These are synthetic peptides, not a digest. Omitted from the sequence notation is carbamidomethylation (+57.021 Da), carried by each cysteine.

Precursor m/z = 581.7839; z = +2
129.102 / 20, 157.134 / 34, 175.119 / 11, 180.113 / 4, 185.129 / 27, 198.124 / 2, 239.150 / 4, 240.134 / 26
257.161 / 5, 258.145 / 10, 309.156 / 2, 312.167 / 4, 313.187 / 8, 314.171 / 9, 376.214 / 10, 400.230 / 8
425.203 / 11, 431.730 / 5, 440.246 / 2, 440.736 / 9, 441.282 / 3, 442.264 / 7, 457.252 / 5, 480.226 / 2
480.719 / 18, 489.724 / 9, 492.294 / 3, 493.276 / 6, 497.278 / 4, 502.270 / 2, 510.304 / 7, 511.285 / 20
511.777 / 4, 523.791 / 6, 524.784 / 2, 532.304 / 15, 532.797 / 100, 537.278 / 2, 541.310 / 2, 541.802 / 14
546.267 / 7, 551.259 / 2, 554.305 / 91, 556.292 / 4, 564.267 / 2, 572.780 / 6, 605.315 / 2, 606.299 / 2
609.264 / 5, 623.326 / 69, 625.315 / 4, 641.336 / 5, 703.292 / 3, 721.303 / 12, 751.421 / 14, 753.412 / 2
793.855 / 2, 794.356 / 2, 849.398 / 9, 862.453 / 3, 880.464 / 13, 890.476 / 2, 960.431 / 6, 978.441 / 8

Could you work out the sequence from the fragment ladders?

The neutral mass calculated from the precursor m/z 581.7839 and charge 2+ is 1161.553 Da.

y ions: C-terminus first, starting mass water plus a proton (19.018):
y1 175.119: +156.101 = R
y3 400.230: +225.111 = a gap that fits P + Q (order open)
y4 457.252: +57.022 = G
y5 554.305: +97.053 = P
y6 721.303: +166.998 = S(+79.97)
y7 849.398: +128.095 = K
y8 978.441: +129.043 = a gap consistent with E
Last y ion to whole peptide (MH+): 184.12 = a gap that fits A + L/I (order open)

b-ion series, N-terminus onward, starting at 1.007 (a proton):
b2 185.129: +184.122 = a gap that fits A + L/I (order open)
b3 314.171: +129.042 = a gap consistent with E
b4 442.264: +128.093 = K
b5 609.264: +167.000 = S(+79.97)

Combined: [gap 184.122][gap 129.042]KS(ph)PG[gap 225.111]R. These steps give only the mass of each gap.

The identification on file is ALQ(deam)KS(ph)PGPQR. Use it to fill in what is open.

184.122: AL, 184.121 by calculation
129.042: Q(deam), 129.043 by calculation
225.111: PQ, 225.111 by calculation
Its calculated mass is 1161.554 Da, and the precursor gives 1161.553.

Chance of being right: 0.99
Assigned peaks:
- a2, 157.134
- y1, 175.119
- b2, 185.129
- int(Q(deam)K), 258.145
- y6-H3PO4++, 312.167
- b3, 314.171
- y7-H3PO4++, 376.214
- y3, 400.230
- y7++, 425.203
- y8-H3PO4++, 440.736
- b4, 442.264
- y4, 457.252
- y8-H2O++, 480.719
- y8++, 489.724
- y9-H3PO4++, 497.278
- b5-H3PO4, 511.285
- parent-H3PO4++, 532.797
- y5-NH3, 537.278
- y9++, 546.267
- y5, 554.305
- parent-H2O++, 572.780
- b5, 609.264
- y6-H3PO4, 623.326
- y6-H2O, 703.292
- y6, 721.303
- y7-H3PO4, 751.421
- y7, 849.398
- y8-H3PO4, 880.464
- b9-H3PO4, 890.476
- y8-H2O, 960.431
- y8, 978.441